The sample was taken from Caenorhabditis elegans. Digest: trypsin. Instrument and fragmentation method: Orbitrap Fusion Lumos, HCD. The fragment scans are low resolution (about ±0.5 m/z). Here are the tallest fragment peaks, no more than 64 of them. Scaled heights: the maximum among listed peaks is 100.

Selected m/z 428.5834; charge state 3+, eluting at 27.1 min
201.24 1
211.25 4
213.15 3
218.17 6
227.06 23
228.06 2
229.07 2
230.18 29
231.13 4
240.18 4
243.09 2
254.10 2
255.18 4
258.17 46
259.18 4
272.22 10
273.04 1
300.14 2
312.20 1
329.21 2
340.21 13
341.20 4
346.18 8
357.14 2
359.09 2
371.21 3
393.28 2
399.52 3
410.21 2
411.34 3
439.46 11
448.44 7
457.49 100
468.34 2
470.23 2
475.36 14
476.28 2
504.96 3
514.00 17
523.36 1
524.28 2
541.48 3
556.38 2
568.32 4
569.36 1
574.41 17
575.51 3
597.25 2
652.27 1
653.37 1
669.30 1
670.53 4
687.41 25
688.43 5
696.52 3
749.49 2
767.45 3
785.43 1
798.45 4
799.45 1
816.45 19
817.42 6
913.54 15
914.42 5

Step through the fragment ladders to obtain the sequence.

The precursor appears at m/z 428.5834 with charge 3+; its neutral mass is 1282.728 Da.

Beginning at water plus a proton (19.018), read the y ions from the C-terminus:
y2 218.17: +199.15 = possibly A + K/Q (order not shown)
y3 346.18: +128.01 = K/Q
y4 475.36: +129.18 = E
y5 574.41: +99.05 = V
y6 687.41: +113.00 = L/I
y7 816.45: +129.04 = E
y8 913.54: +97.09 = P
The last y ion falls 370.20 short of MH+, which corresponds to residues left unassigned

Stepping through the b ions from the N-terminus, beginning from a proton (1.007):
b2 258.17: +257.16 = possibly A + W, or C(+57.02) + P, or E + K/Q, or R + T (order not shown)
b3 371.21: +113.04 = L/I
b5 597.25: +226.04 = possibly E + P, or L/I + L/I (order not shown)

Result: <gap 257.16>LPELVE(K/Q)<gap 199.15>, incomplete where a mass is shown. Any L could be I.

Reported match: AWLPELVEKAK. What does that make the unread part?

The gap of 257.16 is AW, calculated 257.116.
The gap of 199.15 is AK, calculated 199.132.
Peptide mass: 1282.729 Da (calculated).

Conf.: confident, 99%
Assigned peaks:
218.17  y2
230.18  a2
240.18  b2-H2O
258.17  b2
329.21  y3-NH3
346.18  y3
371.21  b3
457.49  y8++
475.36  y4
476.28  y4 isotope
514.00  y9++
556.38  y5-H2O
574.41  y5
575.51  y5 isotope
597.25  b5
687.41  y6
688.43  y6 isotope
798.45  y7-H2O
799.45  y7-H2O isotope
816.45  y7
817.42  y7 isotope
913.54  y8
914.42  y8 isotope